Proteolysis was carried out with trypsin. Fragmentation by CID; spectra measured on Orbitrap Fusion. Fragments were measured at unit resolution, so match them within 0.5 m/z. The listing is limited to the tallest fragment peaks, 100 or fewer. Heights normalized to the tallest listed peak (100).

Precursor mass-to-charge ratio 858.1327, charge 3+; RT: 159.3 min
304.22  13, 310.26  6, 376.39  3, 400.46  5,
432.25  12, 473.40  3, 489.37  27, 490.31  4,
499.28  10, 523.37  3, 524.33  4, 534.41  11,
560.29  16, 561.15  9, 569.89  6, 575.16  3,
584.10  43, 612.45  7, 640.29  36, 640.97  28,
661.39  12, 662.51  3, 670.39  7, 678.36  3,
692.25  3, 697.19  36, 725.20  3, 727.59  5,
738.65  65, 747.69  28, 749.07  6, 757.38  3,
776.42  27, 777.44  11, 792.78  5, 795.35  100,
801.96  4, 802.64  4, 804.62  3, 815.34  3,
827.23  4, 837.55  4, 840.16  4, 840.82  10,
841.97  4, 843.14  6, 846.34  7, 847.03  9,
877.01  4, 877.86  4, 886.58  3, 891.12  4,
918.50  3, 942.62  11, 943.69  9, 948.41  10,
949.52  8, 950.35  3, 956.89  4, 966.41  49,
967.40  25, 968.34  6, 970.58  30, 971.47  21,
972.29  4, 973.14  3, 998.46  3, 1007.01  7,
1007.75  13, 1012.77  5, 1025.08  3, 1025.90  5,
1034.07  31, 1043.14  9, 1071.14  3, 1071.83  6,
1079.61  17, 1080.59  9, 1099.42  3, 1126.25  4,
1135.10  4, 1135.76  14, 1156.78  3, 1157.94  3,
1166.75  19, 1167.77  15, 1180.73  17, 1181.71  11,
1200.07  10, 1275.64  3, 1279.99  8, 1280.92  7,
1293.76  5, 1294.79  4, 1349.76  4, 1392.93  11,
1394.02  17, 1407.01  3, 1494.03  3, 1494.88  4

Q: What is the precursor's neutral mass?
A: By the relation M = (m/z − 1.00728) × 3, M is 2571.376 Da.

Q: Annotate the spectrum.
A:
b13-H2O^2: 795.35
b12-H2O^2: 738.65
y8: 966.41
b9^2: 584.10
b11^2: 697.19
b10^2: 640.29
b7: 970.58
b12^2: 747.69
y4: 489.37
y7: 776.42
y8 13C: 967.40
b7 13C: 971.47
b9: 1166.75
y10: 1180.73
y9: 1079.61
y5: 560.29
b9 13C: 1167.77
y2: 304.22
y6: 661.39
y3: 432.25
y7 13C: 777.44
y10 13C: 1181.71
b11: 1392.93
a7: 942.62
b8^2: 534.41
b20^2: 1200.07
b3: 499.28
y9 13C: 1080.59
b4: 612.45
b2: 400.46
b5: 727.59
y11: 1293.76
y4 13C: 490.31
y11 13C: 1294.79
y14^2: 801.96
b18^2: 1071.14
y6 13C: 662.51
y11-H2O: 1275.64
b12: 1494.03

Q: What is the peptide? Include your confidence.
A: [+229.1629]-AVVIDDQPVLLTLW[+3.9949]DTAGQER (90%)